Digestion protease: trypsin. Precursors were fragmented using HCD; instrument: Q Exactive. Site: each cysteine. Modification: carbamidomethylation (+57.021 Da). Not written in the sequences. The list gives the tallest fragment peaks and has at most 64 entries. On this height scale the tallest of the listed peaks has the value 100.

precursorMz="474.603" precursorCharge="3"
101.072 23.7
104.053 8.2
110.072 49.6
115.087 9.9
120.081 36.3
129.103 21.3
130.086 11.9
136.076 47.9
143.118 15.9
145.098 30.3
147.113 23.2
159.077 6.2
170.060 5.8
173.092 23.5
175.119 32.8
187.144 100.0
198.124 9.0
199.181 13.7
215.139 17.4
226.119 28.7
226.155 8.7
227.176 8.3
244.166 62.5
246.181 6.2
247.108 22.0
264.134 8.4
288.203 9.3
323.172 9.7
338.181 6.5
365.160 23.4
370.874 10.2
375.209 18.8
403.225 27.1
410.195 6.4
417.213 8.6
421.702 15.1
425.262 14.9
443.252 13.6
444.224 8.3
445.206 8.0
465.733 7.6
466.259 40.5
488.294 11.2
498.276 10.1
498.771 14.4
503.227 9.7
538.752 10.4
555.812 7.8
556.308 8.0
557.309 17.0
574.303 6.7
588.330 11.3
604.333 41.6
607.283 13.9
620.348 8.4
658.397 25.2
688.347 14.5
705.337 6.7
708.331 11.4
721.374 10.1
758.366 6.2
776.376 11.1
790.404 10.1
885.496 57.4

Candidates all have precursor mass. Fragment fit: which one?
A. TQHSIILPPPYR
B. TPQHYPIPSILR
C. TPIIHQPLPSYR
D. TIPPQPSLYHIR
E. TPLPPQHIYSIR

Best fit: D

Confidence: 99%
Ions assigned:
101.07 Q immonium
110.07 H immonium
136.08 Y immonium
175.12 y1
187.14 a2
215.14 b2
288.20 y2
323.17 internal PPQ
370.87 y9^3+
403.23 y10^3+
425.26 y3
443.25 y7^2+
498.28 y8-18^2+
498.77 y8-17^2+
555.81 y9^2+
588.33 y4
604.33 y10^2+
885.50 y7